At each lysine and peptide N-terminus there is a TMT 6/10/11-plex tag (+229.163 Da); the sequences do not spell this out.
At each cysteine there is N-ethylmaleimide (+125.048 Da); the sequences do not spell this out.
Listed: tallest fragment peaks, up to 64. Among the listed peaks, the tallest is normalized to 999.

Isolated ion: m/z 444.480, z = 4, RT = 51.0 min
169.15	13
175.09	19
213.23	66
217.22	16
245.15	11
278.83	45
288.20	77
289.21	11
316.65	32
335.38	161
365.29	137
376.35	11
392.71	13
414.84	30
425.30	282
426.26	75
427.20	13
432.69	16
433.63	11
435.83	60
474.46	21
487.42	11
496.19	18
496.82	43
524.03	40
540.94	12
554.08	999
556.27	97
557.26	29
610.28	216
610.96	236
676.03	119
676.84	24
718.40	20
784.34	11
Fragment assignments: 288.20 is y2, 425.30 is y3, 213.23 is y3++, 556.27 is y4, 278.83 is y4++, 335.38 is y5++, 474.46 is y7++, 316.65 is y7+++, 524.03 is y8++, 365.29 is b3++, 414.84 is b4++, 554.08 is b6++, 610.28 is b7++, 676.03 is b8++, 426.26 is y3 isotope, 557.26 is y4 isotope
Best hit: RCDVYDIMHLR
Estimated probability: 99%
Modified residues: only the fixed ones; Formula: C74[13C]4H124N21[15N]O21S2; Calculated mass: 1773.8857 Da; Observed mass: 1773.891 Da; Peptide ends: one end was not made by the enzyme; Residues whose order the peaks leave open: R1-D3, Y5-D6, L10-R11

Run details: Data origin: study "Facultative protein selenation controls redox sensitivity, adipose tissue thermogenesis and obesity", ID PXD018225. The biological material was derived from Mus musculus. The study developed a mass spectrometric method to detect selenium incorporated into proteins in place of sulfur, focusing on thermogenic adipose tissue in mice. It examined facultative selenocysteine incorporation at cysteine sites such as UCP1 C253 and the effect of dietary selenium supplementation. The proteins underwent trypsin digestion. Spectra from LTQ Orbitrap Velos, fragmentation method CID. Fragments were measured at unit resolution, so match them within 0.5 m/z.